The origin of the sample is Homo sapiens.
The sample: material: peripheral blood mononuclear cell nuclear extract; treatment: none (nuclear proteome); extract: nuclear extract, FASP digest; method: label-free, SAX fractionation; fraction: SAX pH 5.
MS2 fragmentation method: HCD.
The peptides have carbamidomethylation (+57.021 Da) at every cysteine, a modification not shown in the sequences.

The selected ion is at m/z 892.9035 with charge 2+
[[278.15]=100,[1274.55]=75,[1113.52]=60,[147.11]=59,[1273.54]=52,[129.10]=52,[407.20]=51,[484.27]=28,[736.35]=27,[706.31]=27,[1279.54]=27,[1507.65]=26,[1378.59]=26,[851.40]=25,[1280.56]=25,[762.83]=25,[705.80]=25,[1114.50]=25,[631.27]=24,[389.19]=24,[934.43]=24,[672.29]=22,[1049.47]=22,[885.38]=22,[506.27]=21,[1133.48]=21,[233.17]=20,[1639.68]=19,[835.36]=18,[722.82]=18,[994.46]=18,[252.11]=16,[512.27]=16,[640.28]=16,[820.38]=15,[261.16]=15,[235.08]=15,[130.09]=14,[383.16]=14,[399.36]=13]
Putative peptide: FLNHCYVDTEVEMK (secure)
Modified residues: only the fixed ones; Protein: Inositol 1,4,5-trisphosphate-gated calcium channel ITPR1 (ITPR1, Q14643); Protein positions: 1435-1448; Taxon: Homo sapiens
Peak assignments:
- y1-H2O, 129.10
- y1-NH3, 130.09
- y1, 147.11
- a2, 233.17
- internal-NH, 252.11
- b2, 261.16
- y2, 278.15
- y3-H2O, 389.19
- y3, 407.20
- a4, 484.27
- y4, 506.27
- b4, 512.27
- b10-H2O(2+), 631.27
- b10(2+), 640.28
- b5, 672.29
- y11(2+), 705.80
- y11(2+) M+1, 706.31
- y6, 736.35
- y12(2+), 762.83
- b6, 835.36
- y7, 851.40
- b7, 934.43
- b8, 1049.47
- y9, 1113.52
- b9-NH3, 1133.48
- y10, 1273.54
- y10 M+1, 1274.55
- b10, 1279.54
- b11, 1378.59
- b12, 1507.65